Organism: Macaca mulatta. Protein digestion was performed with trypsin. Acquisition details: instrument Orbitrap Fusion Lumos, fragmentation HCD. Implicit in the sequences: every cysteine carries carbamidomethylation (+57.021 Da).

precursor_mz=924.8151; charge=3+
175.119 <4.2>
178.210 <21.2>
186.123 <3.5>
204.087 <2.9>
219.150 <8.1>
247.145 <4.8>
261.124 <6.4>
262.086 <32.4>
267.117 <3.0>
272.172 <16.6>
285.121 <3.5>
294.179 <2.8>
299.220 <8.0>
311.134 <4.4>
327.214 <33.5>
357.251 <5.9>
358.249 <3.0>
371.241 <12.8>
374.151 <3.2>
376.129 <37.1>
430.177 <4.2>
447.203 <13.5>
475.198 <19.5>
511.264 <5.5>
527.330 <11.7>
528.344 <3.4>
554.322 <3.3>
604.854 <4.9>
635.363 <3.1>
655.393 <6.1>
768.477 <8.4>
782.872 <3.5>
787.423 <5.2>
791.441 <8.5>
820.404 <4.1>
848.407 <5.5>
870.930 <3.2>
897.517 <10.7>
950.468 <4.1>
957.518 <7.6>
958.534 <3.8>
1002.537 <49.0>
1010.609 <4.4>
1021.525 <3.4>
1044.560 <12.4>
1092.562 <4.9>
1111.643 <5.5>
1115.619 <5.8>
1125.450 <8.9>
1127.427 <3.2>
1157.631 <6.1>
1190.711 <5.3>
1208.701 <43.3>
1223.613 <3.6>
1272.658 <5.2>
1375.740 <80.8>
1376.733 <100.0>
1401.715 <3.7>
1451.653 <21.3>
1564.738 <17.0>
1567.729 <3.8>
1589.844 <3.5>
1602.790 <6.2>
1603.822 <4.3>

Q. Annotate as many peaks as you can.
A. 175.119 -> y1 +R | 272.172 -> y2 +P | 371.241 -> y3 +V | 186.123 -> y3++ | 527.330 -> y5 +GV | 655.393 -> y6 +Q | 768.477 -> y7 +L | 897.517 -> y8 +E | 1010.609 -> y9 +L | 1111.643 -> y10 +T | 1208.701 -> y11 +P | 604.854 -> y11++ | 1223.613 -> y23++ | 327.214 -> b3 +RAV | 635.363 -> b6 +PPN | 1021.525 -> b10 | 511.264 -> b10++ | 1092.562 -> b11 +A | 1451.653 -> b14 +EDD | 1564.738 -> b15 +L | 782.872 -> b15++ | 299.220 -> a3 | 294.179 -> internal VPP | 554.322 -> internal PTLEL

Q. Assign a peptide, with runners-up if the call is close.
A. RAVPPNNSNAAEDDLPTLELQGVVPR
ID confidence: near certain
Probably mixed in: TCNVPYIPNGVYSPLR/2 at m/z 925.47, with 262.086 -> b2 | 376.129 -> b3 | 475.198 -> b4 | 791.441 -> y7 | 1002.537 -> y9 | 1115.619 -> y10 | 1375.740 -> y12